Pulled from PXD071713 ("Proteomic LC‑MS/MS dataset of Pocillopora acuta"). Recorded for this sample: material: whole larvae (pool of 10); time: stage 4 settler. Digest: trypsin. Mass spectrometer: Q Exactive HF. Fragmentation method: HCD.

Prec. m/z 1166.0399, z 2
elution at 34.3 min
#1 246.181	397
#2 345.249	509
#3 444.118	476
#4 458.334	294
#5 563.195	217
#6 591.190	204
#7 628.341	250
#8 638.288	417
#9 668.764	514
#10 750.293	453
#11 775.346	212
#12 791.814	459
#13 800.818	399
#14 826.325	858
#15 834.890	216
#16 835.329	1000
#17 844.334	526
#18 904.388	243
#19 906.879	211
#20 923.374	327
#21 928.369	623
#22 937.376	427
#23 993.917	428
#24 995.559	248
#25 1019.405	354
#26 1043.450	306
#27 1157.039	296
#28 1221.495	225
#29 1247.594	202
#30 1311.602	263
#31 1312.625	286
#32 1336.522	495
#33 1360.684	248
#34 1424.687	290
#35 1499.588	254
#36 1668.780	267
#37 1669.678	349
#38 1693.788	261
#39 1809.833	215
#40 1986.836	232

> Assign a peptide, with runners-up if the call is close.
GVAASHDHEDMADYTSWIVVK
Posterior probability: 99%
Next best: none

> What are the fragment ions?
y(2)+ = 246.18 | y(3)+ = 345.25 | y(4)+ = 458.33 | b(7)+ = 638.29 | b(13)++ = 668.76 | b(14)++ = 750.29 | b(8)+ = 775.35 | b(15)-H2O++ = 791.81 | b(15)++ = 800.82 | b(16)-H2O++ = 835.33 | b(16)++ = 844.33 | b(9)+ = 904.39 | b(17)-H2O++ = 928.37 | b(17)++ = 937.38 | b(18)++ = 993.92 | y(8)+ = 995.56 | b(19)++ = 1043.45 | parent-H2O++ = 1157.04 | b(12)+ = 1221.50 | b(13)+ = 1336.52 | b(14)+ = 1499.59 | y(14)+ = 1693.79 | b(18)+ = 1986.84

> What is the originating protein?
Choloylglycine hydrolase/NAAA C-terminal domain-containing protein (PMEA_00025239, A0AAU9XLN9, Pocillopora meandrina), residues 291 to 311 (shared; other genes: 1).